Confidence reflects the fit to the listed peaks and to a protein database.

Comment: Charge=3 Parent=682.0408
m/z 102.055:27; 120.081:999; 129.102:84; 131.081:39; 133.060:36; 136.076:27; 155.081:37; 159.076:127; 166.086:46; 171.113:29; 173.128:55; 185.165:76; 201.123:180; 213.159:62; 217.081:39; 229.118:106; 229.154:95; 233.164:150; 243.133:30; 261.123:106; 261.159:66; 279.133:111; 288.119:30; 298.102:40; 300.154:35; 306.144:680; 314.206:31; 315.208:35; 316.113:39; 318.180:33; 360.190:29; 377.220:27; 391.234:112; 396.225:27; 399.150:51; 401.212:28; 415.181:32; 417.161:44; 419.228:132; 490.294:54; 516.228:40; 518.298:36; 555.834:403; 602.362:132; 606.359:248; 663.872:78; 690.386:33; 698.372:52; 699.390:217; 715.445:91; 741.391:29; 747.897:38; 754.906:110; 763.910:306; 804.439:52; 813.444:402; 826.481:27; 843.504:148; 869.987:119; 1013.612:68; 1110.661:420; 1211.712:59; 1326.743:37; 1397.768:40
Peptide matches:
- TGFIVEADTPGIQIGRKEL, probability 99%
Monoisotopic mass: 2043.1001 Da | Precursor mass error: +0.3 ppm | Share of listed intensity explained: 86% | Backbone bonds with an ion: 12 of 18 | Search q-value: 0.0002 | Precursor neutral mass: 2043.101 Da | Order taken from the database: T1-G2, G11-I12, G15-L19
Fragment annotation:
602.362	y5+
715.445	y6+
843.504	y7+
1013.612	y9+
1110.661	y10+
555.834	y10++
1211.712	y11+
606.359	y11++
1326.743	y12+
663.872	y12++
1397.768	y13+
699.390	y13++
763.910	y14++
813.444	y15++
869.987	y16++
159.076	b2+
306.144	b3+
419.228	b4+
518.298	b5+
243.133	y2-H2O+
826.481	y7-NH3+
690.386	y13-H2O++
754.906	y14-H2O++
804.439	y15-H2O++
131.081	a2+
391.234	a4+
155.081	int PG
171.113	int GI
185.165	int IV-CO
201.123	int VE-CO
213.159	int IV
217.081	int DT
229.118	int VE
233.164	int FI-CO
261.159	int FI
288.119	int ADT
298.102	int EAD-H2O
300.154	int VEA
316.113	int EAD
318.180	int GFI
396.225	int PGIQ
415.181	int VEAD
417.161	int EADT
102.055	imm E
120.081	imm F

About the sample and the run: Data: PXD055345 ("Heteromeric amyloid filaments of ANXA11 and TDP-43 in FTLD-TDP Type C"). Sample origin: Homo sapiens. Conditions of this sample: material: prefrontal cortex, sarkosyl-insoluble filament extract; clinical group: FTLD-TDP type C; extract: sarkosyl-insoluble, chymotrypsin digest; fraction: 4. Enzymatic digestion was performed using chymotrypsin. Data were collected with HCD fragmentation on Q Exactive Plus.